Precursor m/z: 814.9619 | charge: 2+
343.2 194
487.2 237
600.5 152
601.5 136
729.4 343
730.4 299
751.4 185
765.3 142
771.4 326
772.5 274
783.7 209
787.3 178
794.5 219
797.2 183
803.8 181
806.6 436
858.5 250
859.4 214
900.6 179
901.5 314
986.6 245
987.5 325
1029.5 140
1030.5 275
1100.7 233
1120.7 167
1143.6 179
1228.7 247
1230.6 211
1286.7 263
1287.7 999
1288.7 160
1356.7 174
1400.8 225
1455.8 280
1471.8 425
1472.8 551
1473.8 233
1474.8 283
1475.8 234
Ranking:
1. (+229.16)-IGSLEEQLQQVR, confident
PTMs: a TMT 6/10/11-plex tag on the N-terminus
Chemical formula: C67[13C]4H122N19[15N]O23
Calculated monoisotopic mass: 1627.9096 Da
Mass error: -0.2 ppm
Bond coverage: 6 of 11
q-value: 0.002
From protein: Keratin, type I cytoskeletal 12 (Krt12, Q64291)
Identified fragments:
  343.2 b1
  487.2 b3
  600.5 b4
  729.4 b5
  771.4 y6
  858.5 b6
  900.6 y7
  986.6 b7
  1029.5 y8
  1286.7 y11

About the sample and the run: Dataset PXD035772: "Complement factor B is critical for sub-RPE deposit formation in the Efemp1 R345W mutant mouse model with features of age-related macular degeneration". The sample was taken from Mus musculus. Proteins were proteolysed with trypsin. Acquisition details: instrument Orbitrap Fusion Lumos, fragmentation CID. Expect fragment mass errors of up to 0.5 m/z.